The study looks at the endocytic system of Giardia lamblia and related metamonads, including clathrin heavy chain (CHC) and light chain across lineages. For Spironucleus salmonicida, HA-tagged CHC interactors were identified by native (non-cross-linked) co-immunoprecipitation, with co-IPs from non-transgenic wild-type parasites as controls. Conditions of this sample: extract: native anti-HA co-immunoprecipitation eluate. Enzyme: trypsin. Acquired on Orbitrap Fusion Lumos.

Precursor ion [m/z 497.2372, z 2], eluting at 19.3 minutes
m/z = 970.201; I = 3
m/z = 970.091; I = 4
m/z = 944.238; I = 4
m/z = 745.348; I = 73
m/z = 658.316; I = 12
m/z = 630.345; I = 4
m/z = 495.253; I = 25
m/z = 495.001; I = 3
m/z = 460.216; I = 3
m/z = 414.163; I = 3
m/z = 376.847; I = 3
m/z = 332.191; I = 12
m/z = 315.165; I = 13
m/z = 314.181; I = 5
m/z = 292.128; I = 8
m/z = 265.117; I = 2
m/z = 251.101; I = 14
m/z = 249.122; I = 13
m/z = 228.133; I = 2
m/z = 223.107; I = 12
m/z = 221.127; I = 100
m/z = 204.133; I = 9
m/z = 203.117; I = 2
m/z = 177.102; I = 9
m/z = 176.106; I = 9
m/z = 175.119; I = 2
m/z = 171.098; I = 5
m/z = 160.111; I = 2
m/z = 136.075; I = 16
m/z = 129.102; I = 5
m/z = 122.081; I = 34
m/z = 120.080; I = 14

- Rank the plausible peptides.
  1) TFSYYQGK: 0.99

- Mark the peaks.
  {"y2": 204.133, "y3": 332.191, "y4": 495.253, "y5": 658.316, "y6": 745.348, "b2": 249.122, "y1-H2O": 129.102, "y3-H2O": 314.181, "y3-NH3": 315.165, "a2": 221.127, "int(SY-CO)": 223.107, "int(SY)": 251.101, "int(YQ)": 292.128, "int(SYY)": 414.163, "imm. F": 120.080, "imm. Y": 136.075}

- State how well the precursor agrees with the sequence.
  A theoretical m/z of 497.2374 puts the error at -0.5 ppm.